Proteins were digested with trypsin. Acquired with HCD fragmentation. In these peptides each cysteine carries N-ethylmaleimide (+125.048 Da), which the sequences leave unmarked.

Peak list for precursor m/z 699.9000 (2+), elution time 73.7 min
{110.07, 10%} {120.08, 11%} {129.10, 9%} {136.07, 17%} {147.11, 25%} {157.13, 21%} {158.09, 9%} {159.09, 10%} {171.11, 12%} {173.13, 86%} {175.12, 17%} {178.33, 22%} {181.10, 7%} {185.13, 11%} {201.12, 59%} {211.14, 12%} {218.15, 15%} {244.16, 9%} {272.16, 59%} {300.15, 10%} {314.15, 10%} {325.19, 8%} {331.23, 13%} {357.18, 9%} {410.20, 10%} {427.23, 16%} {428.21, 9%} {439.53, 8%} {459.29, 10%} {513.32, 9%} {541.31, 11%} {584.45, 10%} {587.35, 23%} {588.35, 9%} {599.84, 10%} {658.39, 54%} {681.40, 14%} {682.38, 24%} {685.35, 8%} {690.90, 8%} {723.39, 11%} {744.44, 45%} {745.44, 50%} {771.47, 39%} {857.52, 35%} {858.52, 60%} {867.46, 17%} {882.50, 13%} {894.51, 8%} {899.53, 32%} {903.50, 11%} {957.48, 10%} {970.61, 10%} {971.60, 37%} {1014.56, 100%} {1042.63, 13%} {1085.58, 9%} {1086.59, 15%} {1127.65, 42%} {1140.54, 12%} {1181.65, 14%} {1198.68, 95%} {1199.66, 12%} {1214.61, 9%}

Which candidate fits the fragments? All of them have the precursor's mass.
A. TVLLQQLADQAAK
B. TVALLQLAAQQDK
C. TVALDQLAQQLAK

C.

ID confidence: secure
Annotation: 1014.56 y_9; 1198.68 y_11; 173.13 a_2; 272.16 b_3; 201.12 b_2; 658.39 y_6; 1127.65 y_10; 771.47 y_7; 899.53 y_8; 147.11 y_1; 587.35 y_5; 157.13 AL-CO internal; 218.15 y_2; 1181.65 b_11; 882.50 y_8-NH3; 331.23 y_3; 171.11 VA internal; 185.13 AL internal; 723.39 b_7-H2O; 300.15 ALD internal; 599.84 y_11²⁺; 459.29 y_4; 428.21 ALDQ internal; 357.18 LDQ internal; 244.16 a_3; 129.10 y_1-H2O; 690.90 precursor-H2O²⁺